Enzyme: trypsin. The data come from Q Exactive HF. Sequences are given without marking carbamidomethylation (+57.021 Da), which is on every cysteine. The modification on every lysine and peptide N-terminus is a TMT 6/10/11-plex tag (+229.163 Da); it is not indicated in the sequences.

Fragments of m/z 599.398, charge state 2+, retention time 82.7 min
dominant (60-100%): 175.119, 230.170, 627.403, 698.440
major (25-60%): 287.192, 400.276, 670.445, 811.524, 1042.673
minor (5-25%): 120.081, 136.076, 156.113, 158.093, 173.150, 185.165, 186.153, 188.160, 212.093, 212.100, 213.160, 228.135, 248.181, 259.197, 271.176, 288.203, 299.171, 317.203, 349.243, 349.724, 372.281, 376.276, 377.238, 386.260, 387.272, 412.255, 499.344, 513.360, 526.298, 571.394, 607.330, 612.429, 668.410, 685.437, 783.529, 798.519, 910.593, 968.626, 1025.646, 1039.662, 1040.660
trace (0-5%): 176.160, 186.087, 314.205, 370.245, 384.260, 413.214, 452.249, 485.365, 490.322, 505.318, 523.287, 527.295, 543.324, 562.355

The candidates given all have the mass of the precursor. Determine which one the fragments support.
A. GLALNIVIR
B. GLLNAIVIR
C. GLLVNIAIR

Option B, GLLNAIVIR.

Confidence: firm, 99%
Peak assignments: {"y1-NH3+": 158.093, "y1+": 175.119, "internal-IV-CO": 185.165, "internal-NA": 186.087, "internal-IV": 213.160, "internal-LN": 228.135, "intact tag": 230.170, "a1+": 259.197, "y2-NH3+": 271.176, "b1+": 287.192, "y2+": 288.203, "internal-LNA": 299.171, "y3-NH3+": 370.245, "a2+": 372.281, "y3+": 387.272, "b2+": 400.276, "internal-LLNA": 412.255, "a3+": 485.365, "b3+": 513.360, "y5+": 571.394, "b4+": 627.403, "y6-NH3+": 668.410, "a5+": 670.445, "y6+": 685.437, "b5+": 698.440, "a6+": 783.529, "y7+": 798.519, "b6+": 811.524, "b7+": 910.593}